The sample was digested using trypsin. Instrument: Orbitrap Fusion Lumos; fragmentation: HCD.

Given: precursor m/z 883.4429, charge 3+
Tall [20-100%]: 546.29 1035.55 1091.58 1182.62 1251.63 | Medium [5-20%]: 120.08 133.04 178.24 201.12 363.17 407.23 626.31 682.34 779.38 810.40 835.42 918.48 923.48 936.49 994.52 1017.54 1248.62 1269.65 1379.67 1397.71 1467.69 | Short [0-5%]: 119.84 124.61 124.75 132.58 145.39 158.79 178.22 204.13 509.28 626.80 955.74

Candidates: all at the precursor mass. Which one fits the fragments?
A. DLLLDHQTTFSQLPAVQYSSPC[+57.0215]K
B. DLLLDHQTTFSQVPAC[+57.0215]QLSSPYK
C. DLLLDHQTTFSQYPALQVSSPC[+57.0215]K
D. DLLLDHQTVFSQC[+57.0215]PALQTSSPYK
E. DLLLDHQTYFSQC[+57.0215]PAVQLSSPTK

It is D, DLLLDHQTVFSQC[+57.0215]PALQTSSPYK.

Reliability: 0.99
Labelled peaks: {"120.08": "immonium F", "133.04": "immonium C(cam)", "201.12": "a2", "363.17": "internal FSQ", "407.23": "y3", "509.28": "b9-H2O^2+", "546.29": "y10^2+", "626.31": "y11^2+", "682.34": "y6", "779.38": "b13^2+", "810.40": "y7", "835.42": "b7", "918.48": "b8-H2O", "923.48": "y8", "936.49": "b8", "994.52": "y9", "1017.54": "b9-H2O", "1035.55": "b9", "1091.58": "y10", "1182.62": "b10", "1251.63": "b11-H2O", "1269.65": "b11", "1379.67": "y12", "1397.71": "b12"}